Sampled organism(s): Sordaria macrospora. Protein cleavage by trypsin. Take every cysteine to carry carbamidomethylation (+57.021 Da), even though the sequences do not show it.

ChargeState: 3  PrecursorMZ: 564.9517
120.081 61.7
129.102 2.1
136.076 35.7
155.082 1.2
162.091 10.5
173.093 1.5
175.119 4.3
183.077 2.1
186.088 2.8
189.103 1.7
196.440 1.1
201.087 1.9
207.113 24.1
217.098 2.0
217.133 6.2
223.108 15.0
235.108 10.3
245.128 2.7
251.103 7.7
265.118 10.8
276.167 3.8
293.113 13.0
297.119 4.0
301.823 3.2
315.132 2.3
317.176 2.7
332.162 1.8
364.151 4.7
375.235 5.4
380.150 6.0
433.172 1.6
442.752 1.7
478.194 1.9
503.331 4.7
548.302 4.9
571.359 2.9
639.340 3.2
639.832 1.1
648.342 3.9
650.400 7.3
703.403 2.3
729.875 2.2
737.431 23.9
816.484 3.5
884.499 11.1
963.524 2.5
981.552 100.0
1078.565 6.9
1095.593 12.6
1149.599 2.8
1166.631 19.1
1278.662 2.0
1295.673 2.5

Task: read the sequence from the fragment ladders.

The precursor ion (m/z 564.9517, charge 3+) has a neutral mass of 1691.833 Da.

y series from the C-terminal end, starting value H2O + H+ (19.018):
y1 175.119: +156.101 = R
y2 276.167: +101.048 = T
y3 375.235: +99.068 = V
y4 503.331: +128.096 = K
y5 650.400: +147.069 = F
y6 737.431: +87.031 = S
y7 884.499: +147.068 = F
y8 981.552: +97.053 = P
y9 1095.593: +114.041 = N
y10 1166.631: +71.038 = A
y11 1295.673: +129.042 = E
The last y ion falls 397.17 short of MH+, which corresponds to residues not identified by this step

These singly charged ions give only part of the sequence: (397.17 Da)EANPFSFKVTR.

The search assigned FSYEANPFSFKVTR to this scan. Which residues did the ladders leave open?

Gap 397.17 -> FSY (397.164)
Whole peptide: calculated 1691.831 Da, measured 1691.833.

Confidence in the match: almost certain
Peak labels:
m/z 120.08: immonium F
m/z 136.08: immonium Y
m/z 173.09: int EA-CO
m/z 175.12: y1
m/z 183.08: int EA-H2O
m/z 186.09: int AN
m/z 201.09: int EA
m/z 207.11: a2
m/z 217.10: b2-H2O
m/z 217.13: int PF-CO
m/z 223.11: int SY-CO
m/z 235.11: b2
m/z 245.13: int PF
m/z 251.10: int SY
m/z 265.12: int YE-CO
m/z 276.17: y2
m/z 293.11: int YE
m/z 297.12: int EAN-H2O
m/z 315.13: int EAN
m/z 332.16: int PFS
m/z 364.15: int YEA
m/z 375.24: y3
m/z 442.75: y7^2+
m/z 478.19: int YEAN
m/z 503.33: y4
m/z 548.30: y9^2+
m/z 639.34: y11-H2O^2+
m/z 639.83: y11-NH3^2+
m/z 648.34: y11^2+
m/z 650.40: y5
m/z 729.88: y12^2+
m/z 737.43: y6
m/z 884.50: y7
m/z 981.55: y8
m/z 1078.57: y9-NH3
m/z 1095.59: y9
m/z 1149.60: y10-NH3
m/z 1166.63: y10
m/z 1295.67: y11